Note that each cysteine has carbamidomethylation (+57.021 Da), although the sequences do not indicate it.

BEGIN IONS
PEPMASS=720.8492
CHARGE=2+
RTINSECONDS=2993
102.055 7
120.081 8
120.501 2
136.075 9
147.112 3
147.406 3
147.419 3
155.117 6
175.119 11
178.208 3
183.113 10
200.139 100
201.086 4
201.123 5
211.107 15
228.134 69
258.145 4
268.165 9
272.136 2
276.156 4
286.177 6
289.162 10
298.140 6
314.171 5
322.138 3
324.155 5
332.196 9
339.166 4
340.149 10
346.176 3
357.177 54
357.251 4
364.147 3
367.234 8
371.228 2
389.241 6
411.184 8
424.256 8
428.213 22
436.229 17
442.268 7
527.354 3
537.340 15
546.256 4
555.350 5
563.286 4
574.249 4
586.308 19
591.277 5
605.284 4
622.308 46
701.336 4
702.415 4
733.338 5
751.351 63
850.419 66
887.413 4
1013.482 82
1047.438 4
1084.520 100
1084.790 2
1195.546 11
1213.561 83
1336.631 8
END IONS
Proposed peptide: NLEAYVEWFNR (confidence 99%)
Modifications: none
Monoisotopic mass: 1439.6834 Da
Precursor error: +0.3 ppm
Explained intensity: 81%
Cleavages seen: 9 of 10
Observed mass: 1439.684 Da
Order not shown by the fragments: N1-L2
Identified fragments: 175.119 is y_1, 289.162 is y_2, 436.229 is y_3, 622.308 is y_4, 751.351 is y_5, 850.419 is y_6, 1013.482 is y_7, 1084.520 is y_8, 1213.561 is y_9, 228.134 is b_2, 357.177 is b_3, 428.213 is b_4, 591.277 is b_5, 272.136 is y_2-NH3, 605.284 is y_4-NH3, 733.338 is y_5-H2O, 1195.546 is y_9-H2O, 211.107 is b_2-NH3, 339.166 is b_3-H2O, 340.149 is b_3-NH3, 411.184 is b_4-NH3, 574.249 is b_5-NH3, 200.139 is a_2, 563.286 is a_5, 201.086 is internal EA, 314.171 is internal LEA, 364.147 is internal EAY, 102.055 is immonium E, 120.081 is immonium F, 136.075 is immonium Y

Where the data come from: Sample conditions: run type: standard; material: synthetic tryptic peptide pool. Instrument: Orbitrap Fusion ETD (fragmentation by HCD). Origin: chemical peptide synthesis.